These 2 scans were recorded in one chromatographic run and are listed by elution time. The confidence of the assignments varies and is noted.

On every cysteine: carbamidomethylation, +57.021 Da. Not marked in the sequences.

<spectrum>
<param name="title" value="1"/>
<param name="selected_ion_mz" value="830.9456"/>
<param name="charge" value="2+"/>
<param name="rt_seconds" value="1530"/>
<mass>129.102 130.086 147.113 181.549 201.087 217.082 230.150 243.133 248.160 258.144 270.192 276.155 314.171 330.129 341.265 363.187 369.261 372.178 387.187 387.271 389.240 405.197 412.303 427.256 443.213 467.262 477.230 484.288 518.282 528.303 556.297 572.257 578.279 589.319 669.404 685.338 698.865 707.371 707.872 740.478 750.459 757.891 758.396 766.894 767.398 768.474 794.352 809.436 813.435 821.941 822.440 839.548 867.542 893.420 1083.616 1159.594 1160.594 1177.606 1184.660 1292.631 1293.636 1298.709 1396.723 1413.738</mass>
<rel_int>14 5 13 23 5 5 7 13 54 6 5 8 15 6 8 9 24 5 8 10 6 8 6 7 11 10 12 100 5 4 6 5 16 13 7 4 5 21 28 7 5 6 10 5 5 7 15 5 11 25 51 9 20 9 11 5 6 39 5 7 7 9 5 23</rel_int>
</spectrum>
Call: RIVDGKVVSETNDTK
Confidence: high
PTMs: none
Ions assigned: 129.102 y1-H2O, 130.086 y1-NH3, 147.113 y1, 217.082 internal SE, 230.150 y2-H2O, 248.160 y2, 270.192 b2, 341.265 a3, 363.187 y3, 369.261 b3, 467.262 b4-NH3, 477.230 y4, 484.288 b4, 578.279 y5, 669.404 b6, 707.371 b13 2+, 707.872 b13 2+ M+1, 740.478 a7, 750.459 b7-H2O, 757.891 b14 2+, 758.396 b14 2+ M+1, 768.474 b7, 794.352 y7, 821.941 precursor-H2O 2+, 822.440 precursor-NH3 2+, 839.548 a8, 867.542 b8, 893.420 y8, 1083.616 b10, 1159.594 y11-H2O, 1160.594 y11-H2O M+1, 1177.606 y11, 1184.660 b11, 1292.631 y12, 1293.636 y12 M+1, 1298.709 b12, 1413.738 b13

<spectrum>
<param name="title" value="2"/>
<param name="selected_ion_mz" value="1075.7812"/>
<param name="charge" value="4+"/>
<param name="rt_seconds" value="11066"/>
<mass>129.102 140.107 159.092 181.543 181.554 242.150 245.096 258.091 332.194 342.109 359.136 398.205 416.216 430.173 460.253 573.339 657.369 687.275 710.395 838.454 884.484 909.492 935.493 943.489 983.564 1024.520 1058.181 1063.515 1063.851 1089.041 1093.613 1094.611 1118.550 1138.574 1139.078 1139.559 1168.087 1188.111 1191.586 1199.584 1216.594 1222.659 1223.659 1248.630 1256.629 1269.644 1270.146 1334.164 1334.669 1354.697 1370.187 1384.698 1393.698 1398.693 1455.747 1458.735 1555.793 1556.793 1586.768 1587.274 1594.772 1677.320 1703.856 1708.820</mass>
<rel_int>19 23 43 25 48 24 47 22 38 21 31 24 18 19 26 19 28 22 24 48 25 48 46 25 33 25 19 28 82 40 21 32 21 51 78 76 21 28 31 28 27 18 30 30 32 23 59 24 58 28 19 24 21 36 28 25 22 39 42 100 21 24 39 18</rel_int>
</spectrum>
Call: AVSTGVQAGIPM(ox)PCFTTALSFYDGYRHEMLPASLIQAQR
Confidence: low
Ions assigned: 242.150 internal AGI, 398.205 b5-H2O, 416.216 b5, 884.484 b10, 935.493 y16 2+, 983.564 y9, 1058.181 y27 3+, 1139.078 y19-H2O 2+, 1139.559 y29 3+, 1191.586 y20 2+, 1334.164 y23 2+, 1334.669 y23 2+ M+1, 1384.698 y24 2+, 1586.768 y27 2+, 1587.274 y27 2+ M+1, 1708.820 y29 2+

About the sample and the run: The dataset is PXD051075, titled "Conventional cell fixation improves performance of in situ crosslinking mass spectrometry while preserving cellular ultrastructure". The study's record names Escherichia coli and Homo sapiens. The sample: strain: A549; material: cells; treatment: no fixation; dose: 1 mM labeling reagent; time: 30 min labeling; medium: Ham's F-12K with 10% FBS. Digestion: trypsin. Peptides were fragmented with HCD and the spectra were recorded on Orbitrap Eclipse.